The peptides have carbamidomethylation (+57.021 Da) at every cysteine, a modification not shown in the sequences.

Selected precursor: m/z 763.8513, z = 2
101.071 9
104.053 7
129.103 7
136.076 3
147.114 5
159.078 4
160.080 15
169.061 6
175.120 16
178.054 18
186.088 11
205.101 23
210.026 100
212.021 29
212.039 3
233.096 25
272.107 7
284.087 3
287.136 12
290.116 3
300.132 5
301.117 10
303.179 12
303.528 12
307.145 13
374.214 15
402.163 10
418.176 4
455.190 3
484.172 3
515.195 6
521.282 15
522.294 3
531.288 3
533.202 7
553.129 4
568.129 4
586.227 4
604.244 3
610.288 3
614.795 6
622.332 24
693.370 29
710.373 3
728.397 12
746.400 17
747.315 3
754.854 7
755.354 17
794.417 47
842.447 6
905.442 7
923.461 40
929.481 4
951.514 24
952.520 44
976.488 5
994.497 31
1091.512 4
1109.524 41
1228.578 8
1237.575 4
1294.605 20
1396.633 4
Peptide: MTGQDAETATFAQR
Conf.: 99%
PTMs: none; Bond coverage: 12 of 13; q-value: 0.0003; Observed mass: 1525.688 Da
Peaks accounted for: Imm-Q (101.07), Imm-M (104.05), internal TG (159.08), y1 (175.12), internal GQ (186.09), a2 (205.10), b2 (233.10), b3-H2O (272.11), internal TGQ (287.14), b3 (290.12), internal GQD (301.12), y2 (303.18), y3 (374.21), internal TGQD (402.16), b4 (418.18), b5-H2O (515.20), y4 (521.28), b5 (533.20), b6-H2O (586.23), b6 (604.24), y11-H2O++ (610.29), y5 (622.33), y6 (693.37), parent-H2O++ (754.85), y7 (794.42), y8-H2O (905.44), y8 (923.46), y9-H2O (976.49), y9 (994.50), y10-H2O (1091.51), y10 (1109.52), y11 (1237.58), y12 (1294.61)

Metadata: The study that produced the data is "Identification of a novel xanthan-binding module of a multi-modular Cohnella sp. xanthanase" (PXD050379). Source organism: Cohnella sp. The sample: strain: 56 VKM B-36720; genome: JAZDQE000000000; material: culture supernatant (secretome); extract: in-gel tryptic digest. Proteolytic enzyme: trypsin. Instrument used: Q Exactive HF. Fragmentation used: HCD.